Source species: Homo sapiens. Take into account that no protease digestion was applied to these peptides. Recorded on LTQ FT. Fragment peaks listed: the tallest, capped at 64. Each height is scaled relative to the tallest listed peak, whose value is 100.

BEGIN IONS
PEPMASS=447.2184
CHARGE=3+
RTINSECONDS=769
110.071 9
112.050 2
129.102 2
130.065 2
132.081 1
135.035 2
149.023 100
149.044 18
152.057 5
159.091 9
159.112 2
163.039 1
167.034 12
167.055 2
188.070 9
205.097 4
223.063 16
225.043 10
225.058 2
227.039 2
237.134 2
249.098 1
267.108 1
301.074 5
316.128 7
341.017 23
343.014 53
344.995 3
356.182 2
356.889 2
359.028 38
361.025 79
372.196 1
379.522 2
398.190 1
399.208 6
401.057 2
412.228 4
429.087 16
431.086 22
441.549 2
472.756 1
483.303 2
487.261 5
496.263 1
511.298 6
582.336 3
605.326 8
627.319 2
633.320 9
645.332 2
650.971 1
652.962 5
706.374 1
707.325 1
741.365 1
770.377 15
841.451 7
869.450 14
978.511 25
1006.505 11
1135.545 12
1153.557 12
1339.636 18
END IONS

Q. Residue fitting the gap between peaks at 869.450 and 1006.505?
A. Spacing 137.055 -> histidine (H), residue mass 137.059.

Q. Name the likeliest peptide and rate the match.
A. RQNPHHVHEW 0.99

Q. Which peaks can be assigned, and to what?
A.
mz,ion
110.07,imm(H)
159.09,imm(W)
205.10,y1
316.13,y2-H2O
399.21,b3
496.26,b4
605.33,a5
633.32,b5
707.33,y5
770.38,b6
841.45,a7
869.45,b7
978.51,a8
1006.51,b8
1135.55,b9
1339.64,precursor